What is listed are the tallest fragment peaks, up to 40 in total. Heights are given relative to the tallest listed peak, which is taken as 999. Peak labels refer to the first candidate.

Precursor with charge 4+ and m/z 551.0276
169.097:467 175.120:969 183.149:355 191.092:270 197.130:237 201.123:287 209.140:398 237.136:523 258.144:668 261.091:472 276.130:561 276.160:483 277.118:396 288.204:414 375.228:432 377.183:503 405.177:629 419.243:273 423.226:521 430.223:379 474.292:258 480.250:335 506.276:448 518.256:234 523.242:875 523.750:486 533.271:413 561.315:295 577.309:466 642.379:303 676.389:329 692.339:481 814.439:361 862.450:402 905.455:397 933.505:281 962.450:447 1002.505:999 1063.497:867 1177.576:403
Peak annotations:
mz,ion
375.228,y3 +LDK
474.292,y4 +V
676.389,y6 +TT
862.450,y8 +GE
237.136,b2 +HV
506.276,b5 +APT
962.450,b9
1063.497,b10 +T
523.242,b10-H2O++
209.140,a2
Likeliest peptide: HVAPTFHGDTLYGETTVLDK
P(correct): 90%
Modifications: none
Formula: C99H149N25O32
Matched intensity: 27%
Protein match: Bifunctional protein PaaZ (paaZ, A0ABY3YW07)
Location: 92-111
Taxon: Streptomyces rimosus
Neutral mass: 2200.081 Da

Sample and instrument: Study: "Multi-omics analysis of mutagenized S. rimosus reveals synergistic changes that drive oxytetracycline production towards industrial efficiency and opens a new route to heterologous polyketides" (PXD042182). The biological material was derived from Streptomyces rimosus subsp. rimosus. Sample conditions: material: cells. Protein digestion was performed with trypsin. Spectra were acquired on Q Exactive HF. Fragment peaks have been charge-reduced to 1+ wherever their charge could be determined.